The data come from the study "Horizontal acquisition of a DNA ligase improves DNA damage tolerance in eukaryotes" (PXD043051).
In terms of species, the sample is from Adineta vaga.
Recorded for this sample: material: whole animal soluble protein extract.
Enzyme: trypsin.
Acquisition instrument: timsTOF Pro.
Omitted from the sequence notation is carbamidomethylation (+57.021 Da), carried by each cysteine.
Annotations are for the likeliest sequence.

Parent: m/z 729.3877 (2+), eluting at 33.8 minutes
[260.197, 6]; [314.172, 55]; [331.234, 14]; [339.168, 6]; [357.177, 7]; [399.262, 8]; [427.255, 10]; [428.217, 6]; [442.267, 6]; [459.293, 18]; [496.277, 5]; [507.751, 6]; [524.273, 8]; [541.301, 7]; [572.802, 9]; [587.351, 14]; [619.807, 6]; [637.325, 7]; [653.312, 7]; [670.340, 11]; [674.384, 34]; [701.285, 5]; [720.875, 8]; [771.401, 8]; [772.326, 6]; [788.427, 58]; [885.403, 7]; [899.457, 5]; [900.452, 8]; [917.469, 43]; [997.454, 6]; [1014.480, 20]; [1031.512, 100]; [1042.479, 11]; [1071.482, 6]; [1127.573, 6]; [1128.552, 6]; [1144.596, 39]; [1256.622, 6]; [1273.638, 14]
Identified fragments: 260.20 (y2), 314.17 (b3), 331.23 (y3), 339.17 (int EIN-18), 357.18 (int EIN), 399.26 (a4), 427.26 (b4), 442.27 (y4-17), 459.29 (y4), 507.75 (y9-17(2+)), 524.27 (b5-17), 541.30 (b5), 572.80 (y10(2+)), 587.35 (y5), 637.33 (y11(2+)), 653.31 (b6-17), 670.34 (b6), 674.38 (y6), 720.88 (precursor-17(2+)), 771.40 (y7-17), 788.43 (y7), 899.46 (y8-18), 917.47 (y8), 1014.48 (y9-17), 1031.51 (y9), 1127.57 (y10-17), 1144.60 (y10), 1256.62 (y11-17), 1273.64 (y11)
Best match: ALEINENSQQALK (low); alternatively ALELNENSQQALK (very low); alternatively AIEINENSQQALK (very low)
Precursor neutral mass: 1456.761 Da